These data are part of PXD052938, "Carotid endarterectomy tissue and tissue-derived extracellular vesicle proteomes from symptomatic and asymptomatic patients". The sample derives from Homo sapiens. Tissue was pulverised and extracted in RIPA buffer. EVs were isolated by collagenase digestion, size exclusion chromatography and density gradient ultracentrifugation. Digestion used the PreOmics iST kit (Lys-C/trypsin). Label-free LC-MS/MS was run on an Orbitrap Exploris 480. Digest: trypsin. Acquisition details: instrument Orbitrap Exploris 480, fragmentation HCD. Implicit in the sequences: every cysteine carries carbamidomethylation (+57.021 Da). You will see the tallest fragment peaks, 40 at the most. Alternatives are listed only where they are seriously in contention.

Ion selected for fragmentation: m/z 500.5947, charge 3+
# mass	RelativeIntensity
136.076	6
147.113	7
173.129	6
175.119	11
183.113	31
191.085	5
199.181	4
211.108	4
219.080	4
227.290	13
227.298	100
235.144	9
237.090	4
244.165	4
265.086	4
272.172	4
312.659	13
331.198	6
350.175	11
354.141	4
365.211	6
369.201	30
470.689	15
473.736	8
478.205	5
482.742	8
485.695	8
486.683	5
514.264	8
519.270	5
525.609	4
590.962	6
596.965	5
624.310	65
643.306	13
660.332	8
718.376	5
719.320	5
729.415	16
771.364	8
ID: RLEDEQPSTLSPK
Match probability: 0.90
Mods: none | Chemical formula: C63H106N18O24 | Calculated monoisotopic mass: 1498.7627 Da | Precursor error: -0.3 ppm | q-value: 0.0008 | Protein: Isoform 2 of Calcium-activated potassium channel subunit alpha-1 (KCNMA1, Q12791-2) | Species: Homo sapiens
Peak annotations: 729.42 y7, 643.31 b5, 514.26 b4, 771.36 b6, 147.11 y1, 365.21 y7(2+), 331.20 y3, 244.17 y2